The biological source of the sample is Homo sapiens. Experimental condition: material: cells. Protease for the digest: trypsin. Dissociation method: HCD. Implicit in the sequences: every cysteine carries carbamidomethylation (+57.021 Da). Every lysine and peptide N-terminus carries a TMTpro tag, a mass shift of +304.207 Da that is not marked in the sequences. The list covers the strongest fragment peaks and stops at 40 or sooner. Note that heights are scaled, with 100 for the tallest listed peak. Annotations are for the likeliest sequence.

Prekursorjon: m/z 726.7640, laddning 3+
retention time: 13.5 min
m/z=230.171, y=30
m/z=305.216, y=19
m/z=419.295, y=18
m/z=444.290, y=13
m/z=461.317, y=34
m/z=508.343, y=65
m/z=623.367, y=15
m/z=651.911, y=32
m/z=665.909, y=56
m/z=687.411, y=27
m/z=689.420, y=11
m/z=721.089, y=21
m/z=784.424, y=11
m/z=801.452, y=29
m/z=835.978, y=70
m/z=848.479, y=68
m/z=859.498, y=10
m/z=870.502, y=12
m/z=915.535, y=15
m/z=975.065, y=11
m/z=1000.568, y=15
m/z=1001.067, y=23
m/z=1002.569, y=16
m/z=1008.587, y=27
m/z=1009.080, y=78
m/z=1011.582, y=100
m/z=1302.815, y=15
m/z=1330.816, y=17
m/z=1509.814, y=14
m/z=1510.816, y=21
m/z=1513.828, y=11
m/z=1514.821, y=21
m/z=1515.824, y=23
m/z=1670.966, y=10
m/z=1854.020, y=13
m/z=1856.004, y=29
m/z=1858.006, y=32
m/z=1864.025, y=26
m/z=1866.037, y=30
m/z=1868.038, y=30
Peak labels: 508.343 y2 +GK | 623.367 y3 +D | 848.479 y5 +PQ | 689.420 y7^2+ +PK | 859.498 y10^2+ +PEN | 461.317 b1 +R | 687.411 b3 +PE | 801.452 b4 +N | 1330.816 b6 +PK | 665.909 b6^2+ | 1670.966 b9 +PQD | 835.978 b9^2+ | 784.424 b4-NH3 | 1302.815 a6 | 721.089 p-NH3^3+ | 870.502 int. PENPK | 305.216 tag ion
Sequence: RPENPKPQDGK
Probability correct: 99%
Other candidates: nothing close
PTMs: only the fixed ones | Formula: C77[13C]21H163N21[15N]6O27 | Share of listed intensity explained: 44% | Cleavages seen: 6 of 10 | Measured neutral mass: 2177.270 Da | Order not shown by the fragments: P2-E3, P5-K6, P7-Q8, G10-K11